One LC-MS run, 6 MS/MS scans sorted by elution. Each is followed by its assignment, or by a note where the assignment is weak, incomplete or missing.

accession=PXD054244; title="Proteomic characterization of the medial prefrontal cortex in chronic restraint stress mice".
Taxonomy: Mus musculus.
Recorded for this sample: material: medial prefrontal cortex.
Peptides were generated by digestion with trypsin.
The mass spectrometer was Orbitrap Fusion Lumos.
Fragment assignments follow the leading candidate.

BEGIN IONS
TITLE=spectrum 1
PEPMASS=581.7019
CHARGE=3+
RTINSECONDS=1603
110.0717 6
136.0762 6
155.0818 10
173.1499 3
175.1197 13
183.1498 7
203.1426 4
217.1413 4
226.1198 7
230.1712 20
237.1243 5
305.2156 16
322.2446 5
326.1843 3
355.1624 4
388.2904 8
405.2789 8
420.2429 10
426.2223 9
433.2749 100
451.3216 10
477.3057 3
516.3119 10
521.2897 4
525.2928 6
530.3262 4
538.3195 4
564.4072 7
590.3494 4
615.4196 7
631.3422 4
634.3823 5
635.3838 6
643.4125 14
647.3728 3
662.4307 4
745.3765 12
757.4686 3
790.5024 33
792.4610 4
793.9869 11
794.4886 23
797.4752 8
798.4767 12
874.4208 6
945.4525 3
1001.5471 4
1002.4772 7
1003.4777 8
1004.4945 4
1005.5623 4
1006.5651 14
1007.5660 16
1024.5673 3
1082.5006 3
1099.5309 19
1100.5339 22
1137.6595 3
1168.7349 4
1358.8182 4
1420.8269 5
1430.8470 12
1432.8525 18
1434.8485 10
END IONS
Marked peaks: 451.3216 y1 +K[TMTpro]; 564.4072 y2 +L; 790.5024 y4 +PE; 662.4307 y6++ +TK[TMTpro]; 420.2429 b1 +[TMTpro]-D; 521.2897 b2 +T; 477.3057 b3++ +K[TMTpro]; 590.3494 b5++ +PE; 305.2156 tag ion
Putative IDs:
1. [TMTpro]-DTK[TMTpro]PELK[TMTpro] [0.90]

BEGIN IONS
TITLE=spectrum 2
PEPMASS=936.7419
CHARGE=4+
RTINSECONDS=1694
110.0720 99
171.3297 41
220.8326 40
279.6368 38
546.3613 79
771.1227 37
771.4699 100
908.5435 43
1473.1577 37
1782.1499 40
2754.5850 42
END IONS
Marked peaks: 546.3613 b3 +[TMTpro]-AGI; 771.4699 b5 +PQ; 908.5435 b6 +H; 110.0720 H immonium
Putative IDs:
1. [TMTpro]-AGIPQHHPPMAQNLQYPDDSDDEK[TMTpro]K[TMTpro] [0.60]

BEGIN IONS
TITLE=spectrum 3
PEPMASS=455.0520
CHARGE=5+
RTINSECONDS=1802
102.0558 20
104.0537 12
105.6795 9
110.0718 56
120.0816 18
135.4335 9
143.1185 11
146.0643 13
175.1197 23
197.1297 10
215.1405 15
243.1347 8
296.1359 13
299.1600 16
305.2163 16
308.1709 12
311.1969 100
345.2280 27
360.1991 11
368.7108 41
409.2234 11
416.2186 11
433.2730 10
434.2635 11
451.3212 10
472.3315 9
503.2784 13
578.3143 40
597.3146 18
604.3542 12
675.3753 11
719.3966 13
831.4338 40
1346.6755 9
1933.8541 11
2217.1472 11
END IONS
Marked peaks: 175.1197 y1 +R; 345.2280 y3 +GL; 597.3146 y5 +HD; 299.1600 y5++; 831.4338 y7 +PH; 416.2186 y7++; 434.2635 b1 +[TMTpro]-E; 578.3143 b3 +SG; 503.2784 b2-H2O; 296.1359 internal TGH; 409.2234 internal LTGH; 102.0558 E immonium; 110.0718 H immonium; 305.2163 tag ion
Putative IDs:
1. [TMTpro]-ESGIELTGHLVPHHDGLR [0.90]

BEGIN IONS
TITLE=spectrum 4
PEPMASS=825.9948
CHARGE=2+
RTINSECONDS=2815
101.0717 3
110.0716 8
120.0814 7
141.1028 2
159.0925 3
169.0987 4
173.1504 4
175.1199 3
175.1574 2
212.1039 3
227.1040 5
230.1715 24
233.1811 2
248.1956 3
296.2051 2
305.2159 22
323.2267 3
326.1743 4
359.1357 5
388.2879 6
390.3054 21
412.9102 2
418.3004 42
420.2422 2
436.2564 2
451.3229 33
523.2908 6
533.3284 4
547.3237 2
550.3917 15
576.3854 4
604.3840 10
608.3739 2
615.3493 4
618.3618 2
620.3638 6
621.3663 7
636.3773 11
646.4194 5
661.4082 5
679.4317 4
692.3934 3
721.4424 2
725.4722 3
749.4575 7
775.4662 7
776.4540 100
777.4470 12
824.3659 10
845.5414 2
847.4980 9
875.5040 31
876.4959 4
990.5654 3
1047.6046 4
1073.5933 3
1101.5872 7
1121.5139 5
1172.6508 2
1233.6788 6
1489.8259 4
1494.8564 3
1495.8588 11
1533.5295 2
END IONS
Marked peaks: 451.3229 y1 +K[TMTpro]; 550.3917 y2 +V; 679.4317 y3 +E; 990.5654 y6 +DVP; 1047.6046 y7 +G; 1233.6788 y8 +W; 418.3004 b1 +[TMTpro]-L; 604.3840 b2 +W; 661.4082 b3 +G; 875.5040 b5 +DV; 1101.5872 b7 +PE; 390.3054 a1; 576.3854 a2; 847.4980 a5; 1073.5933 a7; 326.1743 internal VPE; 359.1357 internal WGD; 159.0925 W immonium; 305.2159 tag ion
Putative IDs:
1. [TMTpro]-LWGDVPEVK[TMTpro] [0.99]

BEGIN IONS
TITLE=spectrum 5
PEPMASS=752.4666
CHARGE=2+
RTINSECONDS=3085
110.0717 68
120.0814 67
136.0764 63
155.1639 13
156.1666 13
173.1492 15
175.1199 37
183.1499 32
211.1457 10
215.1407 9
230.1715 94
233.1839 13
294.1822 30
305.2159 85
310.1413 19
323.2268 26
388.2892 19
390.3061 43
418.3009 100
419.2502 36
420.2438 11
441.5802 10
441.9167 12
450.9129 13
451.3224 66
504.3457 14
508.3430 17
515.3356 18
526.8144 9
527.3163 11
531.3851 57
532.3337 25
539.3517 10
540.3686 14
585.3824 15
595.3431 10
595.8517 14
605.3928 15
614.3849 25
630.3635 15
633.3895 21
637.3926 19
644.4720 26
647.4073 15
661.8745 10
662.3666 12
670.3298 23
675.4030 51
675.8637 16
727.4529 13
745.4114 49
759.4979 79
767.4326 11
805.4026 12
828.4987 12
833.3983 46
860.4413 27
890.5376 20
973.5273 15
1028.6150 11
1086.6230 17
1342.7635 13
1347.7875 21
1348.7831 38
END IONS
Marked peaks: 451.3224 y1 +K[TMTpro]; 614.3849 y2 +Y; 1086.6230 y6; 418.3009 b1 +[TMTpro]-L; 531.3851 b2 +L; 644.4720 b3 +L; 759.4979 b4 +D; 890.5376 b5 +M; 390.3061 a1; 136.0764 Y immonium; 305.2159 tag ion
Putative IDs:
1. [TMTpro]-LLLDMYK[TMTpro] [0.90]
Probably mixed in: [TMTpro]-SSPVPETILTVTPAATVLR [z=3] - 175.1199 y1; 675.4030 b4; 727.4529 y7; 828.4987 y8; 1028.6150 y10

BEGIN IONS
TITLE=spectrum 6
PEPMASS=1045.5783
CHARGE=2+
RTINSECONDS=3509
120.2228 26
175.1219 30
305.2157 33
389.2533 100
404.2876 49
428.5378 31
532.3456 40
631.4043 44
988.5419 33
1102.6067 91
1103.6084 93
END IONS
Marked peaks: 175.1219 y1 +R; 389.2533 y3 +IT; 1102.6067 y8; 404.2876 b1 +[TMTpro]-V; 532.3456 b3 +GA; 631.4043 b4 +V; 988.5419 b8; 305.2157 tag ion; 1103.6084 y8 isotope
Putative IDs:
1. [TMTpro]-VGAVAGNDWIIWDITR [0.90]